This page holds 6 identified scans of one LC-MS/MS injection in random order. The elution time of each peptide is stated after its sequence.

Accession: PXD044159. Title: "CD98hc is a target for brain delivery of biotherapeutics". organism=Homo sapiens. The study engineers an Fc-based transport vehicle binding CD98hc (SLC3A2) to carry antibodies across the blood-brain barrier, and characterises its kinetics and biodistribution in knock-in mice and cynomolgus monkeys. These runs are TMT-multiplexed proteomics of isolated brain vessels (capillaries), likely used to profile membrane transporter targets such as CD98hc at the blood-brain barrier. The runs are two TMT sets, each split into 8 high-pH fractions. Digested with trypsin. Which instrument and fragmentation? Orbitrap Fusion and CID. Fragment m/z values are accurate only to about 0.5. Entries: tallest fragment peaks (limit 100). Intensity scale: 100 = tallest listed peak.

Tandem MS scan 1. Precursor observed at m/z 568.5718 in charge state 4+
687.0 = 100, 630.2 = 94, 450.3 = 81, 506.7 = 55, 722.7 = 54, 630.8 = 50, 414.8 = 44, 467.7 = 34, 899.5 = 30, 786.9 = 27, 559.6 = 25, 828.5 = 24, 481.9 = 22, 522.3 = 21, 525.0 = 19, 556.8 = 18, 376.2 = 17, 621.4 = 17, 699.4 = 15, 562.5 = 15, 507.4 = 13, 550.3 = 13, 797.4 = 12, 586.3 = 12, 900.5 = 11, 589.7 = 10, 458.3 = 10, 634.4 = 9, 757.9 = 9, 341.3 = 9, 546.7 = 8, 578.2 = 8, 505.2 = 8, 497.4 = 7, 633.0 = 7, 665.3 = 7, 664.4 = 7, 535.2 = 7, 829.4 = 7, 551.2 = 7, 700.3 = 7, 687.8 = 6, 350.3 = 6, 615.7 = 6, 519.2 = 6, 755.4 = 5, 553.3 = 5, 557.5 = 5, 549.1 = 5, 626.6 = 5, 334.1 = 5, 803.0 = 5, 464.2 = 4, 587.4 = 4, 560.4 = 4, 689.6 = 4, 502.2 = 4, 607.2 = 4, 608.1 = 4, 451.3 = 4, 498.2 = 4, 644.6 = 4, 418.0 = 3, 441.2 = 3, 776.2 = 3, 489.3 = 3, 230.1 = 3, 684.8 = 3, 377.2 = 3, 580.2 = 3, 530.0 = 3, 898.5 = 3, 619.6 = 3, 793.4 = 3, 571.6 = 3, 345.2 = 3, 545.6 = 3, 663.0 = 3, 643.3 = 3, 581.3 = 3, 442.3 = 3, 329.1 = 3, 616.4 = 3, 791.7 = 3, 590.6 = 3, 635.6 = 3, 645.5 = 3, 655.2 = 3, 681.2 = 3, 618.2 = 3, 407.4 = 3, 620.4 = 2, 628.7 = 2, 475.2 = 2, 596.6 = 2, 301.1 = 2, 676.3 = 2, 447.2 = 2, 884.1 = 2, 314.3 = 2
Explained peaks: y1 +K(tmt) (376.2) | y2 +E (505.2) | y3 +E (634.4) | y4 +Y (797.4) | y5++ +H (467.7) | y8++ +EPV (630.2) | y9++ +L (687.0) | y9+++ (458.3) | y10++ +A (722.7) | y10+++ (481.9) | y11++ +E (786.9) | y11+++ (525.0) | b1 +(tmt)-V (329.1) | b4 +LGS (586.3) | b5 +L (699.4) | b6 +E (828.5) | b7 +A (899.5) | b7++ (450.3) | b8++ +L (506.7) | y8-H2O++ (621.4) | b9-H2O++ or y12+++ (562.5) | y1 isotope (377.2) | b4 isotope (587.4) | y3 isotope (635.6) | b5 isotope (700.3) | b6 isotope (829.4) | b7 isotope (900.5)
Peptide call: (tmt)-VLGSLEALEPVHYEEK(tmt), probability 99%
Eluted at 142.4 min

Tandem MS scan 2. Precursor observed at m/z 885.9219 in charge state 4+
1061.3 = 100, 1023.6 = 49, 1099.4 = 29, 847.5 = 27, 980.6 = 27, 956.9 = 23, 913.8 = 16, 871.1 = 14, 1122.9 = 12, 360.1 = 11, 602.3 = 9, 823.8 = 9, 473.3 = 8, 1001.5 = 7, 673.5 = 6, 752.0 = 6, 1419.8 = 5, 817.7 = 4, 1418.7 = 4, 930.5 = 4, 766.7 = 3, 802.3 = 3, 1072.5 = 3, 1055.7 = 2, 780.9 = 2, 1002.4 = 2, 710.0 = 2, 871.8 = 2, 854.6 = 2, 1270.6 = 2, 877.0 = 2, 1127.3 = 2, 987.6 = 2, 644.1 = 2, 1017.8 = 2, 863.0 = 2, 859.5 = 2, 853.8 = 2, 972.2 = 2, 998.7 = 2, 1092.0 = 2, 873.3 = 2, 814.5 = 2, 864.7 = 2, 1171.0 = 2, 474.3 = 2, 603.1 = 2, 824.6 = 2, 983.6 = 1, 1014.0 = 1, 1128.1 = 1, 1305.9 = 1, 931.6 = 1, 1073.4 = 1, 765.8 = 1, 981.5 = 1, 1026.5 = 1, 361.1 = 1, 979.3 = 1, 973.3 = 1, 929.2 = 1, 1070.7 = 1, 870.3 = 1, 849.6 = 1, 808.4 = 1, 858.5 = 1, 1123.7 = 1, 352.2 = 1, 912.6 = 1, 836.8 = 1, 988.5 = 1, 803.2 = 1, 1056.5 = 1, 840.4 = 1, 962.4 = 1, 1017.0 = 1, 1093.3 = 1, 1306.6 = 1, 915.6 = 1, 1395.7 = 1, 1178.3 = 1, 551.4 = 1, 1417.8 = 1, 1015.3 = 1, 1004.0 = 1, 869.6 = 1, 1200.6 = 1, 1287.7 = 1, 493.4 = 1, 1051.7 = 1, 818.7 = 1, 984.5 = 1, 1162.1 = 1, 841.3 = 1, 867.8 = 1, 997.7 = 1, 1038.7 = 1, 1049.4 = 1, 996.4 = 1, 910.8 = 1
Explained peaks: y3 +NAR (360.1) | y4 +I (473.3) | y5 +E (602.3) | y6 +A (673.5) | y7 +E (802.3) | y8 +Q (930.5) | y9 +A (1001.5) | y10 +A (1072.5) | b16+++ (752.0) | b18+++ +SQ (823.8) | b19+++ +A (847.5) | b20+++ +A (871.1) | b21+++ +Q (913.8) | b22+++ +E (956.9) | b23+++ +A (980.6) | b24+++ +E (1023.6) | b25+++ +I (1061.3) | b26+++ +N (1099.4) | b27+++ +A (1122.9) | b3-NH3 (854.6) | y3 isotope (361.1) | y4 isotope (474.3) | y5 isotope (603.1) | y7 isotope (803.2) | y8 isotope (931.6) | y9 isotope (1002.4) | y10 isotope (1073.4)
Peptide call: (tmt)-RK(tmt)QDDADQDMMMAGMASQAAQEAEINAR, probability 99%
Eluted at 97.0 min

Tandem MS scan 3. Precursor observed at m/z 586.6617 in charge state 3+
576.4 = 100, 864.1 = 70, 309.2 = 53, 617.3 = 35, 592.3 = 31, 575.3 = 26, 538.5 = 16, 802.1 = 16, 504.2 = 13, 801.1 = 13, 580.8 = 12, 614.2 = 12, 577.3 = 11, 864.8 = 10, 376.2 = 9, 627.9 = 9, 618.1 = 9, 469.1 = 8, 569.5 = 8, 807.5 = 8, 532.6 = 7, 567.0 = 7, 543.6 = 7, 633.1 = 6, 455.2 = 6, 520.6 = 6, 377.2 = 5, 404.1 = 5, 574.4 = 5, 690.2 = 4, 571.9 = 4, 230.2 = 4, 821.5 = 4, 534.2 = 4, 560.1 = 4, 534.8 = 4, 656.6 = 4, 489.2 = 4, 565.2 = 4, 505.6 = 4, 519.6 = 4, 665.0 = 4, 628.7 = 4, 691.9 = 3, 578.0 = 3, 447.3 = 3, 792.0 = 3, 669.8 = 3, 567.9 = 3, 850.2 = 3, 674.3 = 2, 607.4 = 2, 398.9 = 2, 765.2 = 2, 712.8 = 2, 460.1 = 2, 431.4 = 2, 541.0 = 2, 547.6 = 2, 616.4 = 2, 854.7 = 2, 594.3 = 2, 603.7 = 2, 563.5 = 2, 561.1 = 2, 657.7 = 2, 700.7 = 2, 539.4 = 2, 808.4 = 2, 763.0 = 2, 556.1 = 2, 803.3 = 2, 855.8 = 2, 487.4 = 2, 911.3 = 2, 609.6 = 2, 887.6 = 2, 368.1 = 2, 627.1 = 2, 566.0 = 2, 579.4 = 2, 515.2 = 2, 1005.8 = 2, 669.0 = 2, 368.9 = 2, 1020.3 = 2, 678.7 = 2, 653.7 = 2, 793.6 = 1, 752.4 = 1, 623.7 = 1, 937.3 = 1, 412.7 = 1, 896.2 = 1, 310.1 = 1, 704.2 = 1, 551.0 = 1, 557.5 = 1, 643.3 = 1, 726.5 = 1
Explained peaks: y1 +K(tmt) (376.2) | y2 +Q (504.2) | y3 +A (575.3) | y4 +D (690.2) | y5 +M (821.5) | b7++ (534.8) | b8++ +D (592.3) | b9++ +A (627.9) | b10++ +Q (691.9) | parent-H2O+++ (580.8)
Peptide call: (tmt)-HRTEALMDAQK(tmt), probability 99%
Eluted at 16.7 min

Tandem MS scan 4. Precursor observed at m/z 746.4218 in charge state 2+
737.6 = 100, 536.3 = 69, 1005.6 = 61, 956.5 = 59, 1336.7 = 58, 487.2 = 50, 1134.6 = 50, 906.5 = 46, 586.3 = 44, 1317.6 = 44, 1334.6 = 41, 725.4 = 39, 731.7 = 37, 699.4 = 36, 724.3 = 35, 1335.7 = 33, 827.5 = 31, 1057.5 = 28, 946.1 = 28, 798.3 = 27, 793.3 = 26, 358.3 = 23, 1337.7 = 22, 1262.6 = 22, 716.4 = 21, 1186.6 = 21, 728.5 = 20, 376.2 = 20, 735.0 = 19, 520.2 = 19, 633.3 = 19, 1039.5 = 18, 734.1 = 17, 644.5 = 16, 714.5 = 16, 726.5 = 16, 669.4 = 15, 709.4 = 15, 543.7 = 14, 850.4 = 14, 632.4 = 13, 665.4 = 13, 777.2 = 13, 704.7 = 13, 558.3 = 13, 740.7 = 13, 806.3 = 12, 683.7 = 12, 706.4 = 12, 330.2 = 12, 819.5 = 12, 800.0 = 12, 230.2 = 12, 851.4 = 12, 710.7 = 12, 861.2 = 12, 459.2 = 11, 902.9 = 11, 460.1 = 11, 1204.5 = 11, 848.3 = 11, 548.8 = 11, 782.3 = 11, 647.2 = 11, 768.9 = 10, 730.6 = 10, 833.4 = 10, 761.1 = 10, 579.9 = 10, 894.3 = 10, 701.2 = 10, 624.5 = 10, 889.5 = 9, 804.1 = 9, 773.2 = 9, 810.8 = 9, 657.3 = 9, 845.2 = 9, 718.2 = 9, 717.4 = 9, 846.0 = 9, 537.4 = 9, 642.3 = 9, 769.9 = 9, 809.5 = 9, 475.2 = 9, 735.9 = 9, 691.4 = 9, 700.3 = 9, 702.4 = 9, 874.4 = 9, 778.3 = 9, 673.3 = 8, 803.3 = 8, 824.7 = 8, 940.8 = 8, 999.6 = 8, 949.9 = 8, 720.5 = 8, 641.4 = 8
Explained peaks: y4 (536.3) | y5 +E (665.4) | y6 +Q (793.3) | y7 +L (906.5) | y8 +V (1005.6) | y9 +E (1134.6) | b1 +(tmt)-Q (358.3) | b2 +E (487.2) | b3 +V (586.3) | b4 +L (699.4) | b5 +Q (827.5) | b6 +E (956.5) | b7 +T (1057.5) | b8 +F (1204.5) | b9 +I (1317.6) | y7-NH3 (889.5) | b5-H2O (809.5) | b7-H2O (1039.5) | b8-H2O (1186.6) | a1 (330.2) | a2 (459.2) | a3 (558.3) | parent-H2O++ (737.6) | y4 isotope (537.4) | b4 isotope (700.3)
Peptide call: (tmt)-QEVLQETFIR, probability 99%
Eluted at 94.5 min

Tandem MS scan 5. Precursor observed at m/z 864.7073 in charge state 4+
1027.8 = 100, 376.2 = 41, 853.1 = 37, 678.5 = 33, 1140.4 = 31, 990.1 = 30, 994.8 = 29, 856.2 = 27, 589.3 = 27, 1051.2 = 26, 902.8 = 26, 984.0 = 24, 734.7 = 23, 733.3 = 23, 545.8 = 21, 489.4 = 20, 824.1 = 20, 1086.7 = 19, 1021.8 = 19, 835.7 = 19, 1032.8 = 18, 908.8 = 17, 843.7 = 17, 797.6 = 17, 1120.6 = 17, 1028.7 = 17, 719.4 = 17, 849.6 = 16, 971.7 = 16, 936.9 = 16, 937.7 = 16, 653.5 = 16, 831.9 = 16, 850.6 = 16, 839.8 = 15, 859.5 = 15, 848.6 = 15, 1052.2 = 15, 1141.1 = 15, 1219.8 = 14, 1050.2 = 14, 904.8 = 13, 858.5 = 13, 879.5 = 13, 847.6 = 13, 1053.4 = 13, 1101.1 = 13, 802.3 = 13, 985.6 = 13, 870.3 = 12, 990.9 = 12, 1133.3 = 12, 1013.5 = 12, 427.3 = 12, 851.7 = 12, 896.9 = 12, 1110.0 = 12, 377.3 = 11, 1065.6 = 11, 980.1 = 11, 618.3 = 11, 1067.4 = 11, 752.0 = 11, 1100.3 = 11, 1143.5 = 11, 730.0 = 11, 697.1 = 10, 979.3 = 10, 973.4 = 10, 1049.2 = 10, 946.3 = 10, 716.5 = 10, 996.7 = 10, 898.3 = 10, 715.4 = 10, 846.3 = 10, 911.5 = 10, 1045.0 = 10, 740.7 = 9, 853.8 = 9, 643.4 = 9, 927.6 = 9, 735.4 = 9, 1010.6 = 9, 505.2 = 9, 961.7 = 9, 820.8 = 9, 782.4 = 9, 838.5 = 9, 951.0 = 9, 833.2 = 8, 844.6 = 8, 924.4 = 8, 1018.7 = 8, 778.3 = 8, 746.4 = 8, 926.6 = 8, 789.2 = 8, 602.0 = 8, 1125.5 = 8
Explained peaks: y1 +K(tmt) (376.2) | y2 +I (489.4) | y3 +E (618.3) | y4 +D (733.3) | y12++ (879.5) | y13++ +D (936.9) | y15++ +ID (1051.2) | y16++ +A (1086.7) | b5 (858.5) | b10++ (678.5) | b19++ (1140.4) | y1 isotope (377.3)
Peptide call: (tmt)-LWSEIPSEIAIDDYDSSGASK(tmt)DEIK(tmt), probability 99%
Eluted at 166.5 min

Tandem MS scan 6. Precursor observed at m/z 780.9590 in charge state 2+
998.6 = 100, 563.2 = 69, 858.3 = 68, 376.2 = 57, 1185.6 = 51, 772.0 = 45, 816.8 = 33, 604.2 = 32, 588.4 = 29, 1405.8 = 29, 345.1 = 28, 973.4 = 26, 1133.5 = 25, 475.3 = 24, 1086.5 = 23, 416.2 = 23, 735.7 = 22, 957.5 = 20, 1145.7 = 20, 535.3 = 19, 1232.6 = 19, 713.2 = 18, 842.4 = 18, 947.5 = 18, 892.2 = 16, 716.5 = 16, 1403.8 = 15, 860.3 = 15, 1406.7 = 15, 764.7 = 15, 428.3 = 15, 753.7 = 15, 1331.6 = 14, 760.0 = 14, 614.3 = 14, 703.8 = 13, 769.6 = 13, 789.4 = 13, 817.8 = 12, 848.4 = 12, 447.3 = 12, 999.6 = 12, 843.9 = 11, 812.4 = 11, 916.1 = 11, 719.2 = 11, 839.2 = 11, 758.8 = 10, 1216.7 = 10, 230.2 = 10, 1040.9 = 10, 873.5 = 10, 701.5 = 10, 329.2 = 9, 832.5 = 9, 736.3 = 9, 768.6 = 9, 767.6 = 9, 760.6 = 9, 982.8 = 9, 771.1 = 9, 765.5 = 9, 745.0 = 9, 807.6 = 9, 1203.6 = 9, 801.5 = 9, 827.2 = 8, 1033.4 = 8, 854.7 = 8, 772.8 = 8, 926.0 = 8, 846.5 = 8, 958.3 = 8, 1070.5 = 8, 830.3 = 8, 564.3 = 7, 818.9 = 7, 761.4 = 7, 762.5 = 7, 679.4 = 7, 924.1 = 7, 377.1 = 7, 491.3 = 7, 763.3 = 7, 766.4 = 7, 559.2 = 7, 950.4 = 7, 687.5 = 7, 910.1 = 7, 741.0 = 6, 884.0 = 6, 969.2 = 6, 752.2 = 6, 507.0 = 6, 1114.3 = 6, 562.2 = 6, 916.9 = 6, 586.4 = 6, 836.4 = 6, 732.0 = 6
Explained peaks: y1 +K(tmt) (376.2) | y2 +D (491.3) | y3 +L (604.2) | y4 +D (719.2) | y5 +E (848.4) | y6 +V (947.5) | y7 +W (1133.5) | y8 +V (1232.6) | b1 +(tmt)-V (329.2) | b2 +V (428.3) | b3 +W (614.3) | b5 +VE (842.4) | b6 +D (957.5) | b7 +L (1070.5) | b8 +D (1185.6) | y5-H2O (830.3) | parent-H2O++ (772.0) | y1 isotope (377.1) | b6 isotope (958.3)
Peptide call: (tmt)-VVWVEDLDK(tmt), probability 99%
Eluted at 133.6 min